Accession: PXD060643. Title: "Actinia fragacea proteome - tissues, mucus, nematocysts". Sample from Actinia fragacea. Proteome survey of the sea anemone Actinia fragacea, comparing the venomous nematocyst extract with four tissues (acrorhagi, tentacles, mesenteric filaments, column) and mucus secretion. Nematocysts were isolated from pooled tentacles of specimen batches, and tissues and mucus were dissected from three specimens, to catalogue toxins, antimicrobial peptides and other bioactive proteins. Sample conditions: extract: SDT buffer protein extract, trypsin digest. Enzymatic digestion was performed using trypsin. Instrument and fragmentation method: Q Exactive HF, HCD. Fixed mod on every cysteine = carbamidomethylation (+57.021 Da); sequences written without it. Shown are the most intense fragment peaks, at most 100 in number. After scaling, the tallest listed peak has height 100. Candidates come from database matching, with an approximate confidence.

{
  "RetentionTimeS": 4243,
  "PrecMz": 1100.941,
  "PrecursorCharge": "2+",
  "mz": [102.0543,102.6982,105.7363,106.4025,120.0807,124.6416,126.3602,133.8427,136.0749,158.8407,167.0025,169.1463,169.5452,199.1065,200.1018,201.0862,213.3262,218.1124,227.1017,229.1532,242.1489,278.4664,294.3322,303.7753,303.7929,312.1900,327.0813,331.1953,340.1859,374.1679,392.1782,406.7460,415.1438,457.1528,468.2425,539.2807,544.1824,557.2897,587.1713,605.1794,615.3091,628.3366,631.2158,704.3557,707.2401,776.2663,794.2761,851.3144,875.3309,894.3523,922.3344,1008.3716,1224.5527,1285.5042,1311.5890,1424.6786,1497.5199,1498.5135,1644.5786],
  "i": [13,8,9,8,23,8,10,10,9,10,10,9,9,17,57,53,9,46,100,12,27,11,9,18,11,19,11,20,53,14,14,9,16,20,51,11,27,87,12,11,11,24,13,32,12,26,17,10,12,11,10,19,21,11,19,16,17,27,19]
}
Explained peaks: 557.2897 y(5); 200.1018 y(2)-H2O; 340.1859 int PEI; 201.0862 y(2)-NH3; 468.2425 int PEIQ; 218.1124 y(2); 704.3557 y(6); 1498.5135 b(13) isotope; 544.1824 b(5); 776.2663 b(7)-H2O; 120.0807 Imm-F; 457.1528 int PDDE; 331.1953 y(3); 1008.3716 b(9); 1644.5786 b(14); 794.2761 b(7); 1497.5199 b(13); 415.1438 b(4); 374.1679 int EFP; 631.2158 b(6); 102.0543 Imm-E; 875.3309 b(8)-H2O; 539.2807 y(5)-H2O; 136.0749 Imm-Y
Matches: {"SPDDESYVDCAEEFPEIQA": "99%"}
Share of listed intensity explained: 56%; Backbone bonds with an ion: 9 of 18; Observed mass: 2199.867 Da; Residues whose order the peaks leave open: S1-D4, V8-D9, C10-E13, P15-E16, Q18-A19